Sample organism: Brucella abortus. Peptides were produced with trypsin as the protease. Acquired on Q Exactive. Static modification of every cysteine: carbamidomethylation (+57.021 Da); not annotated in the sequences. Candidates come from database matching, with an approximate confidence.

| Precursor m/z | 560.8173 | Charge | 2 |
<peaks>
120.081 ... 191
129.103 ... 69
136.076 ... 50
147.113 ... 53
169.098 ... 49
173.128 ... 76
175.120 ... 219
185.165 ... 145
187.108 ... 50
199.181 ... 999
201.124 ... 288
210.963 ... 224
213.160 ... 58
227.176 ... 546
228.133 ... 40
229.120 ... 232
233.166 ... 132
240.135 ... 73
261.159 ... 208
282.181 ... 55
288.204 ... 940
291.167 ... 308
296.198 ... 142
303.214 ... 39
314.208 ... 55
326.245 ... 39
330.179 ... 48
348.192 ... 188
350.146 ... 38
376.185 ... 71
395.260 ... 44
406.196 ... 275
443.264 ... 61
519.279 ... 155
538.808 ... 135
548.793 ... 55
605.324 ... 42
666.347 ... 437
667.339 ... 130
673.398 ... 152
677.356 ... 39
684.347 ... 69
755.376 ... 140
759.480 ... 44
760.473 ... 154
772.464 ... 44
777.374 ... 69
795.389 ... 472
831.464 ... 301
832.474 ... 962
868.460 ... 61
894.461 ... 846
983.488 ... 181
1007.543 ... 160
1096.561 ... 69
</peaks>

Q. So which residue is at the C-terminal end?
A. Lysine (K).

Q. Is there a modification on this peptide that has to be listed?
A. Negative.

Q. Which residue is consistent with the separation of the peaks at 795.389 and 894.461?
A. Taking the difference yields 99.072, in agreement with valine (V), residue mass 99.068.

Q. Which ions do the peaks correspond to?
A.
imm(F)	120.081
y1-H2O+	129.103
y1+	147.113
internal LV-CO	185.165
a2+	199.181
internal VE-CO	201.124
internal LV	213.160
b2+	227.176
internal VE	229.120
internal FI-CO	233.166
internal FI	261.159
y3+	291.167
b3+	326.245
internal VEF	376.185
y4+	406.196
y5+	519.279
y6+	666.347
y7-H2O+	777.374
y7+	795.389
y8+	894.461
y9+	1007.543

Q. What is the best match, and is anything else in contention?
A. LLVEFIDGSK (99%)